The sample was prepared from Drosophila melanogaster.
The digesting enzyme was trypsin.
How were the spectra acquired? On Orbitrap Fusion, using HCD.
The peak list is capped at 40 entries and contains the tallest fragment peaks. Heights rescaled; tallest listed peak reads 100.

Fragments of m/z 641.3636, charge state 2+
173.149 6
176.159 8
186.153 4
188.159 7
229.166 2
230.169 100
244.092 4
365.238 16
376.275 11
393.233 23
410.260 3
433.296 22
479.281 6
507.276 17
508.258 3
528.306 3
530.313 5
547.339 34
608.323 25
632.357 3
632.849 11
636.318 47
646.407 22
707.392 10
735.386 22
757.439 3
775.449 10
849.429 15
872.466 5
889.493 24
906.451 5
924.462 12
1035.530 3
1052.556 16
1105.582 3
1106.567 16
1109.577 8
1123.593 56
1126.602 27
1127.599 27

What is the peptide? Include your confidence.
[TMT6plex]-YNEVNGK[TMT6plex]
Match confidence: 0.99

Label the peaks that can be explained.
230.169 -> whole tag, 636.318 -> b3, 547.339 -> y3, 608.323 -> a3, 889.493 -> y6, 393.233 -> b1, 433.296 -> y2, 646.407 -> y4, 735.386 -> b4, 507.276 -> b2, 365.238 -> a1, 849.429 -> b5, 632.849 -> prec-NH3++, 376.275 -> y1, 707.392 -> a4, 775.449 -> y5, 479.281 -> a2, 906.451 -> b6, 872.466 -> y6-NH3, 530.313 -> y3-NH3, 244.092 -> internal NE, 757.439 -> y5-H2O, 632.357 -> prec-H2O++

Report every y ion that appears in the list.
y1, y2, y3, y4, y5 and y6.

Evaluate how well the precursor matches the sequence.
The expected m/z is 641.3638, making the error -0.3 ppm.

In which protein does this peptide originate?
Lamin-C (LamC, Q03427), residues 156 to 162.